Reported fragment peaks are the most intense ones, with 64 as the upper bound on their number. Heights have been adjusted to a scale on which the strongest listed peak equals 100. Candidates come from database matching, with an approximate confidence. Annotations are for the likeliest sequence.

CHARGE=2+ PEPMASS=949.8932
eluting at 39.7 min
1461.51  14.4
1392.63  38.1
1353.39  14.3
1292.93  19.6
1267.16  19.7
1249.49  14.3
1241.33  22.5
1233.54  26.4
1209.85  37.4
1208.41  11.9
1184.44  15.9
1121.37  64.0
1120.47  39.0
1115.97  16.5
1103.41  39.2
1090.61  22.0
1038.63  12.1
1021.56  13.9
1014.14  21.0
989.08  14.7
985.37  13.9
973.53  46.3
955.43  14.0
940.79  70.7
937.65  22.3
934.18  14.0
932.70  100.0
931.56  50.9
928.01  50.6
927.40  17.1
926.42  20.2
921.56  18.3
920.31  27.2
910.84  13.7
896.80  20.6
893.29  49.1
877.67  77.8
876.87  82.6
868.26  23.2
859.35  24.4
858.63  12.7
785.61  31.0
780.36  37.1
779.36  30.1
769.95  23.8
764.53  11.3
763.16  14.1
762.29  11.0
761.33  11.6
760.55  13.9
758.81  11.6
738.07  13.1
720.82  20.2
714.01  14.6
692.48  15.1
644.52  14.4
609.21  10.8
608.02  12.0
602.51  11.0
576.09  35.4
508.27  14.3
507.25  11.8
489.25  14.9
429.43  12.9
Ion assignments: y6 = 507.25, y9 +SGQ = 779.36, y10 +F = 926.42, y13 +GSY = 1233.54, y17 = 1461.51, b12 = 973.53, b13 +F = 1120.47, b16 +SGQ = 1392.63, y6-H2O = 489.25, b12-H2O = 955.43, precursor-H2O++ = 940.79
Sequence: GPGPEGGGGGSYFSGQGSDTGA
Reliability: highly likely
PTMs: none; Explained intensity: 20%; Bond coverage: 5 of 21; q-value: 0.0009; Protein match: Transcription factor JunB (JUNB, P17275); Protein positions: 57-78; Precursor neutral mass: 1897.772 Da; Order not fixed by the main ion series: G1-E5, G10-Y12, S14-Q16, G17-A22

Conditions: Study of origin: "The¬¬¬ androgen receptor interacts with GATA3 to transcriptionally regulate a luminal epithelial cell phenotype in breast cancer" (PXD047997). The sample under study is from Homo sapiens. Sample details: material: breast cancer cell line chromatin; extract: chromatin immunoprecipitation (RIME). Peptides were generated by digestion with trypsin. The fragmentation method was CID, and the measurements were made on LTQ Orbitrap Velos. Fragments were measured at unit resolution, so match them within 0.5 m/z.